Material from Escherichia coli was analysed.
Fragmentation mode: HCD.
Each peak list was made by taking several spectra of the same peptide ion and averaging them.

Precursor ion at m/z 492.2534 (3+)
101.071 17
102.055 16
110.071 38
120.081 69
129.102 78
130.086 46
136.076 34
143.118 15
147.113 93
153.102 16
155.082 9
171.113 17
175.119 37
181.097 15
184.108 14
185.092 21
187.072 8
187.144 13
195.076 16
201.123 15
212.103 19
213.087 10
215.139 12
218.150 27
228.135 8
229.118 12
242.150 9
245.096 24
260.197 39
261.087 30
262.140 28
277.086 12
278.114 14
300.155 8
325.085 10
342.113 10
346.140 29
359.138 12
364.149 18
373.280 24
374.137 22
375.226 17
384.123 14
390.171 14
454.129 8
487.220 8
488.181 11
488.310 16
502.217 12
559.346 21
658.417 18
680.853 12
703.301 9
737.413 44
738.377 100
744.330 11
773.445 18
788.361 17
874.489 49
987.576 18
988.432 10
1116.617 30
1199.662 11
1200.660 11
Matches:
1. NPM[Oxidation]ELTDVADLLK - 99%
Chemical formula: C63H107N15O23S
Order not shown by the fragments: none
Fragment assignments:
* 147.113 = y1
* 260.197 = y2
* 373.280 = y3
* 187.144 = y3++
* 488.310 = y4
* 559.346 = y5
* 658.417 = y6
* 773.445 = y7
* 874.489 = y8
* 987.576 = y9
* 1116.617 = y10
* 680.853 = y12++
* 212.103 = b2
* 359.138 = b3
* 488.181 = b4
* 129.102 = y1-H2O
* 130.086 = y1-NH3
* 1199.662 = y11-CH4SO
* 195.076 = b2-NH3
* 342.113 = b3-NH3
* 184.108 = a2
* 300.155 = internal ADL
* 374.137 = internal PM[Oxidation]E
* 390.171 = internal M[Oxidation]EL
* 487.220 = internal PM[Oxidation]EL
* 703.301 = internal PM[Oxidation]ELTD
* 102.055 = immonium E
* 1200.660 = y11-CH4SO isotope